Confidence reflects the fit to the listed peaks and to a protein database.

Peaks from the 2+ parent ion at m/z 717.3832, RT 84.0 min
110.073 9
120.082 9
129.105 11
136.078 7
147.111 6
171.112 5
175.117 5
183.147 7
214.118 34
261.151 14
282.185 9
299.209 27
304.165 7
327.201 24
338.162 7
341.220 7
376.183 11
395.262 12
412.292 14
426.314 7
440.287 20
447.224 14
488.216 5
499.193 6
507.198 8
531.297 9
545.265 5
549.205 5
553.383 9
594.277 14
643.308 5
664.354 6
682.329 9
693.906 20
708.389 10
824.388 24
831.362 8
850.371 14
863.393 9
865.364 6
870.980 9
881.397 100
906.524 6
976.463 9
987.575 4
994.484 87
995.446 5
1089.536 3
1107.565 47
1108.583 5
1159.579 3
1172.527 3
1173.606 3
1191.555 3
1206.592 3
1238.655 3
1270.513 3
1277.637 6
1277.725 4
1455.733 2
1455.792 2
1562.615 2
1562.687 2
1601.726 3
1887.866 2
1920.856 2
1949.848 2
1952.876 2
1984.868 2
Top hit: GVGLIIGTEFADNK
Match probability: 95%
Modifications: none | Elemental formula: C64H104N16O21 | Intensity explained: 65% | Precursor neutral mass: 1432.752 Da
Annotated peaks:
m/z 147.11: y1
m/z 261.15: y2
m/z 376.18: y3
m/z 447.22: y4
m/z 594.28: y5
m/z 824.39: y7
m/z 881.40: y8
m/z 994.48: y9
m/z 1107.57: y10
m/z 214.12: b3
m/z 327.20: b4
m/z 440.29: b5
m/z 1173.61: b12
m/z 863.39: y8-18
m/z 976.46: y9-18
m/z 1089.54: y10-18
m/z 129.11: a2
m/z 299.21: a4
m/z 412.29: a5
m/z 708.39: prec-18^2
m/z 171.11: internal GL
m/z 120.08: immonium F

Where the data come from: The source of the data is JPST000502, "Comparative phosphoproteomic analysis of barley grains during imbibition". The study asks how after-ripening, which reduces grain dormancy, changes phosphosignaling in barley embryos during water imbibition. Freshly harvested and after-ripened half-grains were imbibed for 0, 1, 3 and 10 h, and the phosphoproteomes of the dissected embryos were compared. Conditions of this sample: organism: Hordeum vulgare; strain: Golden Promise; material: embryo; extract: phosphopeptide enrichment (HAMMOC, titania). The proteins had been digested by trypsin. The peptides were measured on TripleTOF 5600.